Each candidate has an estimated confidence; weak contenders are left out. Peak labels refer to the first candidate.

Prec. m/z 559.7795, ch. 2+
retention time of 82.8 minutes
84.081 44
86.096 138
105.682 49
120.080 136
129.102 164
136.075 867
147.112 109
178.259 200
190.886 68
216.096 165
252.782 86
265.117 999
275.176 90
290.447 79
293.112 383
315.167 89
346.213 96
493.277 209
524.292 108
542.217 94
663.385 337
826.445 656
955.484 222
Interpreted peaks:
- 147.112: y1
- 275.176: y2
- 346.213: y3
- 493.277: y4
- 663.385: y6
- 826.445: y7
- 955.484: y8
- 293.112: b2
- 129.102: y1-H2O
- 265.117: a2
- 84.081: immonium K-NH3
- 86.096: immonium L/I
- 120.080: immonium F
- 136.075: immonium Y
Best candidate: YEYGIFAQK
P(correct): 0.99
Runners-up: none
Mods: none
Elemental formula: C54H75N11O15
Monoisotopic mass: 1117.5444 Da
Explained intensity: 83%
Cleavages seen: 7 of 8
Order not shown by the fragments: G4-I5

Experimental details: Sample conditions: organism: Saccharomyces cerevisiae. Proteins were proteolysed with trypsin. Method used for fragmentation: HCD.